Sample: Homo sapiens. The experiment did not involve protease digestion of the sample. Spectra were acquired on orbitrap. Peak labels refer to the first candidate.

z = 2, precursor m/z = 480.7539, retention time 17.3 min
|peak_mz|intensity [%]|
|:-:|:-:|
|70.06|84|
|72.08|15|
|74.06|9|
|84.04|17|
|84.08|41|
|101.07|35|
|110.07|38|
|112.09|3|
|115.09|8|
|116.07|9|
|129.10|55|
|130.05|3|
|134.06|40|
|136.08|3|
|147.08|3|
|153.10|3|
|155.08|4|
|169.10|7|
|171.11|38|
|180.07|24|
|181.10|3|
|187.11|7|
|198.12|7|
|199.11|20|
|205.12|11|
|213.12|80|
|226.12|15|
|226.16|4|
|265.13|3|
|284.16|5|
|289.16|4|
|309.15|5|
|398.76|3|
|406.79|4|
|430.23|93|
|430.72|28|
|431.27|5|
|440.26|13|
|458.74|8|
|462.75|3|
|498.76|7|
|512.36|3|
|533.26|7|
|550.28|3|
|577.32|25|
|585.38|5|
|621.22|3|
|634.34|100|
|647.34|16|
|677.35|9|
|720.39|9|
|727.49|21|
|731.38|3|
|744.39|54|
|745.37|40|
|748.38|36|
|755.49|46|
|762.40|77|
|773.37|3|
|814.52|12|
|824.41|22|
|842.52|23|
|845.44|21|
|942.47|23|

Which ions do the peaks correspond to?
y1 +P 116.07 | y2 +P 213.12 | y3 +A 284.16 | y4 +R 440.26 | y5 +H 577.32 | y5 2+ 289.16 | y6 +G 634.34 | y7 +Q 762.40 | y8 2+ +P 430.23 | b2 +TP 199.11 | b6 677.35 | b7 +A 748.38 | b8 +P 845.44 | y7-NH3 745.37 | b2-H2O 181.10 | b3-H2O 309.15 | a1 74.06 | a2 171.11 | a7 720.39 | int AP 169.10 | int PQ-CO 198.12 | int PQ 226.12 | int PQGHRA 647.34 | Imm-P 70.06 | Imm-Q-NH3 84.04 | Imm-Q 101.07 | Imm-H 110.07 | Imm-R-NH3 112.09

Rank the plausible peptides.
TPQGHRAPP
Probability correct: 99%
Competing matches: none in contention

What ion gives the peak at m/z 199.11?
The ion observed at m/z 199.11 is b2. It represents the first 2 residues (TP), charge 1+.

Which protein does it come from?
Inner centromere protein (INCENP, Q9NQS7), residues 807 to 815.

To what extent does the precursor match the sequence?
The deviation from the calculated m/z of 480.7541 is -0.5 ppm.